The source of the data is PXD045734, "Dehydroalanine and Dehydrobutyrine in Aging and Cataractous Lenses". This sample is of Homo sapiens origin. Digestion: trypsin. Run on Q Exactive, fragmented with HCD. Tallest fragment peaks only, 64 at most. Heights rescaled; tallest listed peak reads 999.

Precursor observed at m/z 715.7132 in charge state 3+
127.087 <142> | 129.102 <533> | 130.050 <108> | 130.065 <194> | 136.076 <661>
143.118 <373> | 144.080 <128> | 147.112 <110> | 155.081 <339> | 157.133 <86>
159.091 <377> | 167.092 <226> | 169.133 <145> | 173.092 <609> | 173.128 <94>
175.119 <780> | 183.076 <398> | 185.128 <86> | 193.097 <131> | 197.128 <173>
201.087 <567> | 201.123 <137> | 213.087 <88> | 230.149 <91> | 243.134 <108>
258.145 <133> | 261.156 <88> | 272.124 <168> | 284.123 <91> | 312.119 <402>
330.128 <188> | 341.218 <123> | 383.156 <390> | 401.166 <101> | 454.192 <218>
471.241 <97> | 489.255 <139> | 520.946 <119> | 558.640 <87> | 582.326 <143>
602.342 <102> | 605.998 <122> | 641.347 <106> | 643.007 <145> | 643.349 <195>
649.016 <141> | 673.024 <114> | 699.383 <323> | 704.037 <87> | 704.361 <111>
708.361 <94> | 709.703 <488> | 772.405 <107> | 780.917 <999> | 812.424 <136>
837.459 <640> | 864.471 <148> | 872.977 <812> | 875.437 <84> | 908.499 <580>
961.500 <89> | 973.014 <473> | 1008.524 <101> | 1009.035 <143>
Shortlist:
#1 EAEAAIYH(+57.02)LQLFEELRR (moderate, 75%)
Precursor neutral mass: 2144.118 Da
Peaks accounted for: 136.076 is imm. Y, 157.133 is internal AI-28, 173.092 is a(2), 175.119 is y(1), 183.076 is b(2)-18, 185.128 is internal AI, 201.087 is b(2), 243.134 is internal EL, 272.124 is internal AEA, 312.119 is b(3)-18, 330.128 is b(3), 383.156 is b(4)-18, 401.166 is b(4), 454.192 is b(5)-18, 602.342 is y(9)^2, 605.998 is y(14)^3, 649.016 is y(15)^3, 699.383 is y(10)^2, 709.703 is precursor-18^3, 772.405 is y(11)-17^2, 780.917 is y(11)^2, 837.459 is y(12)^2, 864.471 is y(13)-17^2, 872.977 is y(13)^2, 908.499 is y(14)^2, 973.014 is y(15)^2